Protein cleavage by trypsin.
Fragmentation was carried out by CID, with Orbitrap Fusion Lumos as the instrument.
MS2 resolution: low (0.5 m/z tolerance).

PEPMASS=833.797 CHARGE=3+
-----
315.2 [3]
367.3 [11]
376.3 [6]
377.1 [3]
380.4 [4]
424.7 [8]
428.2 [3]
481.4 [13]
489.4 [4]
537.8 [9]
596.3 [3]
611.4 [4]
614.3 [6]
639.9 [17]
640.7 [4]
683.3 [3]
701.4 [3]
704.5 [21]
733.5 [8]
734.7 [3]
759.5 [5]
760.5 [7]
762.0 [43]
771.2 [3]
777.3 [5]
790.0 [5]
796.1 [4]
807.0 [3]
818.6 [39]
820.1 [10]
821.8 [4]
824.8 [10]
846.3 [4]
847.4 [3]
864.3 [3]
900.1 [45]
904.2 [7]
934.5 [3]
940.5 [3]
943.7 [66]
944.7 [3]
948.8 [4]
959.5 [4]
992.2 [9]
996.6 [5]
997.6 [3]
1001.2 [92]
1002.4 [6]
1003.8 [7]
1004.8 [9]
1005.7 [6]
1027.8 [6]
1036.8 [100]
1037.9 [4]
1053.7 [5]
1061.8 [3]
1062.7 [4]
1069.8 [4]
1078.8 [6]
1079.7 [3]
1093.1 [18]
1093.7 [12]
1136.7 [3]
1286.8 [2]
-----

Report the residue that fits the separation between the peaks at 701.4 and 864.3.
Between the peaks lies a gap of 162.9, matching tyrosine (Y), for which the residue mass is 163.1.

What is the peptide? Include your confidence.
* LGGSLADSYLDEGFLLDK(tmt)K(tmt) (99%)

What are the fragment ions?
315.2 -> b4, 367.3 -> y2²⁺, 376.3 -> y1, 424.7 -> y3²⁺, 428.2 -> b5, 481.4 -> b6-H2O or y4²⁺, 489.4 -> b10²⁺, 537.8 -> b11-H2O²⁺ or y5²⁺, 596.3 -> b7-H2O, 614.3 -> b7, 639.9 -> b13²⁺ or y7²⁺, 683.3 -> b8-H2O, 701.4 -> b8, 704.5 -> b14-H2O²⁺ or y8²⁺, 733.5 -> y2, 734.7 -> y2 isotope, 762.0 -> y9²⁺, 818.6 -> y10²⁺, 864.3 -> b9, 900.1 -> y11²⁺, 943.7 -> y12²⁺, 959.5 -> b10-H2O, 992.2 -> y13-H2O²⁺, 1001.2 -> y13²⁺, 1036.8 -> y14²⁺, 1062.7 -> b18²⁺, 1093.1 -> y15²⁺, 1136.7 -> y16²⁺

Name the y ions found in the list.
y1, y2, y3, y9, y10, y11, y12, y13, y14, y15 and y16.

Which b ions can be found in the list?
b4, b5, b7, b8, b9, b10 and b18.